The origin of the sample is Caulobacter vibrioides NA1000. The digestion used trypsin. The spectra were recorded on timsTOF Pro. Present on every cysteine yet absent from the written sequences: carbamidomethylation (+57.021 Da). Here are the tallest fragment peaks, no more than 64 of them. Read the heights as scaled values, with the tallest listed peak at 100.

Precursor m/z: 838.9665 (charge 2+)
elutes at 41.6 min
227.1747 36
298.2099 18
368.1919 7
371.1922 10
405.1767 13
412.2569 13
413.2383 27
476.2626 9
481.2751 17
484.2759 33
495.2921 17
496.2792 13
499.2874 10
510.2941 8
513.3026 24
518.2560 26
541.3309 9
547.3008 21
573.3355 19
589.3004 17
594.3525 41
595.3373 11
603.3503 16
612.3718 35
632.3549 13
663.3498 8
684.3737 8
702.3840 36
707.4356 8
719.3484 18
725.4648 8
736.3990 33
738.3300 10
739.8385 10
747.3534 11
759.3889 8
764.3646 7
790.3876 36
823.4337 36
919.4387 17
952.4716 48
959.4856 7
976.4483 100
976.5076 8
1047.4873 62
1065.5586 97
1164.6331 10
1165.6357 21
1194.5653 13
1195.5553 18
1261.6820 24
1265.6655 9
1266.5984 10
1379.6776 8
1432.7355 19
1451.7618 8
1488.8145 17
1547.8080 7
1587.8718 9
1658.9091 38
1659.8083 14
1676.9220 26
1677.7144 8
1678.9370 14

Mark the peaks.
1065.5586 (y9+), 952.4716 (y8+), 594.3525 (b6-H2O+), 227.1747 (b2+), 823.4337 (y7+), 612.3718 (b6+), 736.3990 (y6+), 1676.9220 (precursor+), 513.3026 (b5+), 573.3355 (y5+), 1432.7355 (y13-H2O+), 298.2099 (b3+), 495.2921 (b5-H2O+), 1488.8145 (b13+), 412.2569 (b4+), 496.2792 (b5-NH3+), 595.3373 (b6-NH3+), 1164.6331 (y10+), 1587.8718 (b14+), 1265.6655 (y11+), 725.4648 (b7+), 707.4356 (b7-H2O+)

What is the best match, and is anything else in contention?
1) LLANTVIESYRIDVA (confident)
Probable second peptide in the scan: ALLDAFAGEAGDAAVMR, charge 2, m/z 839.42; its peaks: 413.2383 (b4+), 476.2626 (y4+), 484.2759 (b5+), 547.3008 (y5+), 702.3840 (b7+), 719.3484 (y7+), 790.3876 (y8+), 959.4856 (b10+), 976.4483 (y10+), 1047.4873 (y11+), 1194.5653 (y12+)